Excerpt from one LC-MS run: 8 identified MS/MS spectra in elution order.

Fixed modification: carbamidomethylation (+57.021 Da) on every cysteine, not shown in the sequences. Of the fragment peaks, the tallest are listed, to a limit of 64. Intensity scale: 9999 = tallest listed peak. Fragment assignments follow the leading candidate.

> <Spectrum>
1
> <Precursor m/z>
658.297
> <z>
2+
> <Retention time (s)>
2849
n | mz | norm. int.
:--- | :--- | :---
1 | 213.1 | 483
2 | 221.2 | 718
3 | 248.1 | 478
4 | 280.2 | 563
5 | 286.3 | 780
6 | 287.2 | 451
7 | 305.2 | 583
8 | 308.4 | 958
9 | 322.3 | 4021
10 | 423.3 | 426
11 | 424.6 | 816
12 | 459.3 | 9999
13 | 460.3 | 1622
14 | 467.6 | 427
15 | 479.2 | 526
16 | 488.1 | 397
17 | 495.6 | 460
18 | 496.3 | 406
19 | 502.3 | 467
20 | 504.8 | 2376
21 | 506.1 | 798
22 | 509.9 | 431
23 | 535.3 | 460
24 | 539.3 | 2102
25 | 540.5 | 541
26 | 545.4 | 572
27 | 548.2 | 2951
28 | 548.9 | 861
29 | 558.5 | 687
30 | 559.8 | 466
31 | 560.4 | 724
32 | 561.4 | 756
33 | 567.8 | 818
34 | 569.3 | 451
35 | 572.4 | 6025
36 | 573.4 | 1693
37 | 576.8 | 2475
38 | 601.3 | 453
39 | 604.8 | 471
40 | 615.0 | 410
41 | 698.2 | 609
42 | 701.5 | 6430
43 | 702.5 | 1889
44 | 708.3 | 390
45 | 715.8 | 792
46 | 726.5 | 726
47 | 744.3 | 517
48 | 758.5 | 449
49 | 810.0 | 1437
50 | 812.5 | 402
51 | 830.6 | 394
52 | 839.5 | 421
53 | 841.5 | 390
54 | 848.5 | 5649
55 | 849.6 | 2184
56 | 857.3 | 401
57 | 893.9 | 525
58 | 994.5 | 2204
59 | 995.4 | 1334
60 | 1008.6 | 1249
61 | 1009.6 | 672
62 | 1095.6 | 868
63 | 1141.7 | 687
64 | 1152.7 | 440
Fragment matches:
y2 +FR 322.3
y3 +H 459.3
y4 +I 572.4
y5 +E 701.5
y6 +F 848.5
y7 +C 1008.6
y7++ 504.8
y8 +S 1095.6
y8++ 548.2
y9 +G 1152.7
y9++ 576.8
b2 +YG 221.2
b3 +S 308.4
b6 +CFE 744.3
b7 +I 857.3
b8 +H 994.5
y2-NH3 305.2
y6-H2O 830.6
y8-H2O++ 539.3
b6-H2O 726.5
b7-H2O 839.5
a3 280.2
y3 M+1 460.3
y4 M+1 573.4
y5 M+1 702.5
y6 M+1 849.6
b8 M+1 995.4
y7 M+1 1009.6
Rank 1: YGSCFEIHFR (almost certain)
Monoisotopic mass: 1314.5815 Da
Backbone bonds with an ion: 8 of 9
Observed mass: 1314.579 Da

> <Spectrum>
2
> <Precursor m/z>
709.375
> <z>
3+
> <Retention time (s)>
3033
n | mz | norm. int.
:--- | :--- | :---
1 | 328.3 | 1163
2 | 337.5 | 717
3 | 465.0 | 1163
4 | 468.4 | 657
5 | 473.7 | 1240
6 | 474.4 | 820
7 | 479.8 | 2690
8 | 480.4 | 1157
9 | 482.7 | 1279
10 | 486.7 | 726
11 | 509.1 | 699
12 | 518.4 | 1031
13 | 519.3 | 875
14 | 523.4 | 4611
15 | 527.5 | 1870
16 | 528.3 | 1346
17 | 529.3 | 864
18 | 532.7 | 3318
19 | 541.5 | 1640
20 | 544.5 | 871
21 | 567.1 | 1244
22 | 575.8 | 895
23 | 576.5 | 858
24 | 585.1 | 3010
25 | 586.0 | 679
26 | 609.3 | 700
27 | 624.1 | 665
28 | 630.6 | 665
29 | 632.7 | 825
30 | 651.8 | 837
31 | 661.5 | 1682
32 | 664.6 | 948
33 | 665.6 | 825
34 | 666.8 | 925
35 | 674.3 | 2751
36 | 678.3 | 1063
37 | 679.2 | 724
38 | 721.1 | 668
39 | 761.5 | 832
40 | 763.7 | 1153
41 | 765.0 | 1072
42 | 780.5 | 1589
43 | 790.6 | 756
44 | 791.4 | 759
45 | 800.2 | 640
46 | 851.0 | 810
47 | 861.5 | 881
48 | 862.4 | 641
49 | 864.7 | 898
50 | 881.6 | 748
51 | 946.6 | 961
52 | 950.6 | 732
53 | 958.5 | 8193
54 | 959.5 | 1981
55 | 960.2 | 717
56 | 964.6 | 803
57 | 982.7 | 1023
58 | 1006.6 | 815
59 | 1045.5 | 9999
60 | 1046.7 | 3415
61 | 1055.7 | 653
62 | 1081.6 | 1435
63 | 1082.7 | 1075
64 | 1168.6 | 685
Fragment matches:
y5 661.5
y6 +E 790.6
y7 +A 861.5
y8 +P 958.5
y8++ 479.8
y9 +S 1045.5
y9++ 523.4
b5 527.5
b8 +GPV 780.5
b9 +T 881.6
b10 +T 982.7
b11 +V 1081.6
b11++ 541.5
b12 +S 1168.6
b12++ 585.1
b10-H2O 964.6
b11-H2O++ 532.7
y8 M+1 959.5
y9 M+1 1046.7
b11 M+1 1082.7
Rank 1: SRLGIGPVTTVSPAEDEELR (highly likely)
Monoisotopic mass: 2125.1015 Da
Backbone bonds with an ion: 9 of 19
Observed mass: 2125.103 Da

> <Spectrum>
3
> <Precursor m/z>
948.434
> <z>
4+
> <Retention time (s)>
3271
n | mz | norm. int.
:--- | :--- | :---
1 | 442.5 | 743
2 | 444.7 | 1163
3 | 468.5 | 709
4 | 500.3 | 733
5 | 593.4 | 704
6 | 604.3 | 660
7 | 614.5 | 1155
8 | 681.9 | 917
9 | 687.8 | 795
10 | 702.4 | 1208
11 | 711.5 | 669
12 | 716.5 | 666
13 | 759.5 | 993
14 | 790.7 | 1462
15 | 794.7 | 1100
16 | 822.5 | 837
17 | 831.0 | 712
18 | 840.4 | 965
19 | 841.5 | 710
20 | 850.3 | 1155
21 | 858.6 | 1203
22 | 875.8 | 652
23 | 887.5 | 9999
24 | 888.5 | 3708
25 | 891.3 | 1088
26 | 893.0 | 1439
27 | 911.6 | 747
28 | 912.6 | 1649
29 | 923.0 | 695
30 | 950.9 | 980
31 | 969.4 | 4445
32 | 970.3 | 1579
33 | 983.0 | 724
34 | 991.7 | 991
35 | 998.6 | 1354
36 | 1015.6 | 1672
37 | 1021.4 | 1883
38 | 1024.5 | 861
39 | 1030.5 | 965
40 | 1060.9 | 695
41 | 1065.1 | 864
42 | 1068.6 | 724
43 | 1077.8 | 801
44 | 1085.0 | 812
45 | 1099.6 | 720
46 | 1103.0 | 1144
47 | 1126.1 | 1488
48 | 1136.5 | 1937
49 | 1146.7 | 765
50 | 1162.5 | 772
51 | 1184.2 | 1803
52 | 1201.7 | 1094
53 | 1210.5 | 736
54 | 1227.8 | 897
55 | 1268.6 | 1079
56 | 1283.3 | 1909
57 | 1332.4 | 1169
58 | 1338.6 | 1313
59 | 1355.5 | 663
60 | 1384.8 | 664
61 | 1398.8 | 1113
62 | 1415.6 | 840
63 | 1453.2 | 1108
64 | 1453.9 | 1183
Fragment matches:
y9 887.5
y10 +Q 1015.6
y13 +QKL 1384.8
y18++ 1021.4
y19++ +Q 1085.0
b6 711.5
b7 +E 840.4
b8 +A 911.6
b9 +S 998.6
b10 +T 1099.6
b22++ 1332.4
y7-NH3 716.5
y14-H2O 1453.9
b7-H2O 822.5
b11++ or b5 614.5
b18++ or y29+++ 1103.0
y9 M+1 888.5
Rank 1: FHLSEPEASTQFM(+15.99)TQYYQDSQKLQPGEGSSEPK (almost certain)
Monoisotopic mass: 3789.7104 Da
Backbone bonds with an ion: 11 of 32
Observed mass: 3789.707 Da

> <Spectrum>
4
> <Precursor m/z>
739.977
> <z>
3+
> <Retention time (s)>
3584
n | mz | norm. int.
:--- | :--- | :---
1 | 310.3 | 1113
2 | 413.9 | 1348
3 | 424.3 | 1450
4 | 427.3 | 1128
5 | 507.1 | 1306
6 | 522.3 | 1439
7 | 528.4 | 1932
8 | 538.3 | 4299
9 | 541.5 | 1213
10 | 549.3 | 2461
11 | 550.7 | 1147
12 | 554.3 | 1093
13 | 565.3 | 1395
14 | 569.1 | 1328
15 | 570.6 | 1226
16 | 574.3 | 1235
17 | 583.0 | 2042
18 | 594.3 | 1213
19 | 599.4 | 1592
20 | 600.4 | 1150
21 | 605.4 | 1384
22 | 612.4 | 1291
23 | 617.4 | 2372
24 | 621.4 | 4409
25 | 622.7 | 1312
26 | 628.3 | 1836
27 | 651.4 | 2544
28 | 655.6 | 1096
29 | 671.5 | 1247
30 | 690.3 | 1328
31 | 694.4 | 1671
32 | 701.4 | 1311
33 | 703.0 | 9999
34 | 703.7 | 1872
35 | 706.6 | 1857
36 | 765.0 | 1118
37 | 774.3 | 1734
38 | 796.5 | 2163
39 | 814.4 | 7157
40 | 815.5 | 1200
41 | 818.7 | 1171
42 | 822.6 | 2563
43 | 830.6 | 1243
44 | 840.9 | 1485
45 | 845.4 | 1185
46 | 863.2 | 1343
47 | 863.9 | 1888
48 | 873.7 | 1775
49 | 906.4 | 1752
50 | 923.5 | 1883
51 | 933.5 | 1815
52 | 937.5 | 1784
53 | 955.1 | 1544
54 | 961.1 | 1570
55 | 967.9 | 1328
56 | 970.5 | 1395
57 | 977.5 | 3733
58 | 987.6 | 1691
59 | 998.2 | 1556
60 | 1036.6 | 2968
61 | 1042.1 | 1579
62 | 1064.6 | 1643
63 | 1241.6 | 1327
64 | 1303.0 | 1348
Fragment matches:
y2 +YK 310.3
y3 +N 424.3
y4 +N 538.3
y5 +L 651.4
y7 +GN 822.6
y8 +D 937.5
y9++ +C 549.3
y11 +SG 1241.6
y11++ 621.4
y12++ +Y 703.0
b4 554.3
b5 +F 701.4
b6 +I 814.4
b7 +Y 977.5
b8 +S 1064.6
b14++ 840.9
b16++ +NN 955.1
b17++ +Y 1036.6
b6 M+1 815.5
Rank 1: TCEYFIYSGCDGNLNNYK (almost certain)
Monoisotopic mass: 2216.9143 Da
Backbone bonds with an ion: 13 of 17
Observed mass: 2216.909 Da

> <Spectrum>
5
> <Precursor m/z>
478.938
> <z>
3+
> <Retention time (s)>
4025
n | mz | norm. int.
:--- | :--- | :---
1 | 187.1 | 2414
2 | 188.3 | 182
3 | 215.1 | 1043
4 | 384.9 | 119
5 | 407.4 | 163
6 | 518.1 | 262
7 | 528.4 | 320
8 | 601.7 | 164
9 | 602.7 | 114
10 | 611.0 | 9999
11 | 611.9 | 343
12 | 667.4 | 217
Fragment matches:
y3 +LKF 407.4
y8++ 518.1
y9++ +W 611.0
y10++ +L 667.4
b2 +TL 215.1
a2 187.1
Rank 1: TLWEIQKELKF (highly likely)
Monoisotopic mass: 1433.7919 Da
Backbone bonds with an ion: 4 of 10
Observed mass: 1433.792 Da

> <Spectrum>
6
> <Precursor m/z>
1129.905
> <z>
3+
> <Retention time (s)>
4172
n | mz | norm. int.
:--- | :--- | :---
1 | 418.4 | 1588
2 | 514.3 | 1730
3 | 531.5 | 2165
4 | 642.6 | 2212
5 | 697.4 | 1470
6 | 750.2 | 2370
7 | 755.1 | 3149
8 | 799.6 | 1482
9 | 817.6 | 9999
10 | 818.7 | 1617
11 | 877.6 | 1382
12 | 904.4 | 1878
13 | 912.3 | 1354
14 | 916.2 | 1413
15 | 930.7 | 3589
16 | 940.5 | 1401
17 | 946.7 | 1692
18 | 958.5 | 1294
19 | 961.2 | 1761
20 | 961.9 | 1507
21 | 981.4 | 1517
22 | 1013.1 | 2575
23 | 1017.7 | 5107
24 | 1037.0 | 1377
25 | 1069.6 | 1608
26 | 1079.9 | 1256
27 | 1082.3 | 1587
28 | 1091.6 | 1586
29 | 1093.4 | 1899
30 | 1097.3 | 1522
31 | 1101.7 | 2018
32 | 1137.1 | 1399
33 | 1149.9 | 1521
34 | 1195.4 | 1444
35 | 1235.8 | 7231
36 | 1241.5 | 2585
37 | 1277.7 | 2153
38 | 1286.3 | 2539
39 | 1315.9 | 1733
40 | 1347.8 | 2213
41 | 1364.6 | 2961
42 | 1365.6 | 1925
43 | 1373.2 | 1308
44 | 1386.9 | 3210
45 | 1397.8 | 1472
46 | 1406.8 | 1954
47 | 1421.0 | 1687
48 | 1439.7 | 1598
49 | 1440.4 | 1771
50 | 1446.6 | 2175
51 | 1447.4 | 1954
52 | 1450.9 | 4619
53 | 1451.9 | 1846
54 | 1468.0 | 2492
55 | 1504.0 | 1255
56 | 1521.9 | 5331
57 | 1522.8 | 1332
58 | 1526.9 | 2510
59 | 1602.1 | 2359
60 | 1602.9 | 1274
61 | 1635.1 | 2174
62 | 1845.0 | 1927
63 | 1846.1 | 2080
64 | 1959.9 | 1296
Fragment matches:
y4 418.4
y5 +I 531.5
y8 +GTQ 817.6
y9 +I 930.7
y10 +S 1017.7
y12 +SM 1235.8
y14 +SQ 1450.9
y15 +A 1521.9
y16 +L 1635.1
y18 +PL 1845.0
b15++ 877.6
b18++ +LAS 1013.1
b23++ 1286.3
y8-H2O 799.6
b4-H2O 514.3
b8-NH3 981.4
b12-NH3 1439.7
b13-NH3 1526.9
y8 M+1 818.7
y14 M+1 1451.9
y15 M+1 1522.8
y18 M+1 1846.1
Rank 1: QQCDNSHKTPFISPLLASQSMSIGTQIGTLK (highly likely)
Monoisotopic mass: 3386.6963 Da
Backbone bonds with an ion: 11 of 30
Observed mass: 3386.693 Da

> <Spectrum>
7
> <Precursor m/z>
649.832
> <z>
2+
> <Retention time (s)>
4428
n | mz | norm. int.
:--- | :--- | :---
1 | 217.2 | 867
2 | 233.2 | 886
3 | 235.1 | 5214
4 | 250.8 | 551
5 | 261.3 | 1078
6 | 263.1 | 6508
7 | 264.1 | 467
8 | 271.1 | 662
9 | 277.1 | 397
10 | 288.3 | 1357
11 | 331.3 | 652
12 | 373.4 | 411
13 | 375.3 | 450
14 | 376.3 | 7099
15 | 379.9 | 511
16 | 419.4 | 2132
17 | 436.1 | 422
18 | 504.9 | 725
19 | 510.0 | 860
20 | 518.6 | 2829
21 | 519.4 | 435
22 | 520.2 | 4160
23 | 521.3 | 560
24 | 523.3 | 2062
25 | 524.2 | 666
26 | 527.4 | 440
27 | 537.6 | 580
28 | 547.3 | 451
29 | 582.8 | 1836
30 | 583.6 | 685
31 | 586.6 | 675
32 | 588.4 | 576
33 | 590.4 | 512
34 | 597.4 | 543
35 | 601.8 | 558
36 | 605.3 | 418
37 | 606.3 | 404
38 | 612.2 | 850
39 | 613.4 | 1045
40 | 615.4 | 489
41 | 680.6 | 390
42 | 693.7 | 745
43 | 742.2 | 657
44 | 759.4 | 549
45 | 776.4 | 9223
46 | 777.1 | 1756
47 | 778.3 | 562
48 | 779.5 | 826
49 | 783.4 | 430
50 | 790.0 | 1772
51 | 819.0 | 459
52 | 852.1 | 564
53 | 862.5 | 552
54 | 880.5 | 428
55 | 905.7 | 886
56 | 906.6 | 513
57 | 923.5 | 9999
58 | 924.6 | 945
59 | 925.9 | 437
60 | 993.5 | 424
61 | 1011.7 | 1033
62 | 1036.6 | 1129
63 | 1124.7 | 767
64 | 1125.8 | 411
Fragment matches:
y2 +LR 288.3
y3 +M 419.4
y4 +T 520.2
y6 +QQ 776.4
y7 +F 923.5
y8 +L 1036.6
b2 +DF 263.1
b3 +L 376.3
b4 +F 523.3
b6 +QQ 779.5
b7 +T 880.5
b8 +M 1011.7
b9 +L 1124.7
y6-NH3 759.4
y7-H2O 905.7
y8-H2O++ 510.0
b7-H2O 862.5
b8-H2O 993.5
a2 235.1
y4 M+1 521.3
b4 M+1 524.2
y7 M+1 924.6
b9 M+1 1125.8
Rank 1: DFLFQQTMLR (almost certain)
Monoisotopic mass: 1297.6489 Da
Backbone bonds with an ion: 7 of 9
Observed mass: 1297.649 Da

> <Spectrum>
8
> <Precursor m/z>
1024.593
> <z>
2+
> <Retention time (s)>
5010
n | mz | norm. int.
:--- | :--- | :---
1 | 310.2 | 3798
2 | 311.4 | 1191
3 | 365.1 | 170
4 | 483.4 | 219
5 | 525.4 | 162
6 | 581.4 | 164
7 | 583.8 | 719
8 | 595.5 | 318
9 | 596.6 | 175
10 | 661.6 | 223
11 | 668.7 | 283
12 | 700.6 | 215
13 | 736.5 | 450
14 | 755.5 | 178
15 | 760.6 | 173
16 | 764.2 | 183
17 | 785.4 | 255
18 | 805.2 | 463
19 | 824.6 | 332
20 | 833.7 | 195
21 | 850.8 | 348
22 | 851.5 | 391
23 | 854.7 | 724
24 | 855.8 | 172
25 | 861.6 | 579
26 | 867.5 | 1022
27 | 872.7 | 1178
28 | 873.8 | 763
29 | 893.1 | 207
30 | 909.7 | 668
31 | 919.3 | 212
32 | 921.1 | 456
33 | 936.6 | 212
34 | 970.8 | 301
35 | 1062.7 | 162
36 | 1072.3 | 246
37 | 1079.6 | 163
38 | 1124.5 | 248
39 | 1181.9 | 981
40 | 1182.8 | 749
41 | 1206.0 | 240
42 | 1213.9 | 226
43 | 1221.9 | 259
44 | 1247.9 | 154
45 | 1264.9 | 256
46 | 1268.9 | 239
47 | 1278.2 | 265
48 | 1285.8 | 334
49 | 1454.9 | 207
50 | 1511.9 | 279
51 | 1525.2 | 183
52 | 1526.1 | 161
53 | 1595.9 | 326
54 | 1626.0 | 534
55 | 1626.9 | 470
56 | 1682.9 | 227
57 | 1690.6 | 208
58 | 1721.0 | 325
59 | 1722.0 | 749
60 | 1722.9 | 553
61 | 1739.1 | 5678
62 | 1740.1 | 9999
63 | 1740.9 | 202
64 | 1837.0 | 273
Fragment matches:
y3 +PPP 310.2
y6 +ATL 595.5
y11 1181.9
y16++ 854.7
b8 867.5
b15 1626.0
b16 +L 1739.1
b7-H2O 736.5
b16-H2O 1721.0
b16-NH3 1722.0
a5 483.4
a9 936.6
y11 M+1 1182.8
b15 M+1 1626.9
b16-NH3 M+1 1722.9
Rank 1: QVLLGDQIPKFTIATLPPP (highly likely)
Monoisotopic mass: 2047.1718 Da
Backbone bonds with an ion: 5 of 18
Observed mass: 2047.171 Da

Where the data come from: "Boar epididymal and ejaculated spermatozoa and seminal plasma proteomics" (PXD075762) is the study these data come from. Taxon: Sus scrofa domesticus. The study characterises the proteomes of boar epididymal spermatozoa, ejaculated spermatozoa and seminal plasma to identify seminal plasma proteins bound to ejaculated sperm. Pooled samples from several boars were separated by SDS-PAGE into 20 gel bands each, and each band was analysed by nanoLC-MS/MS, in technical triplicate for the sperm samples. The sample: strain: Pietrain; material: epididymal spermatozoa; health: mature fertile; fraction: gel band 14; extract: SDS extraction, SDS-PAGE in-gel tryptic digest. Protease used: trypsin. Data were collected with CID fragmentation on LTQ Orbitrap Velos. MS2 resolution: low (0.5 m/z tolerance).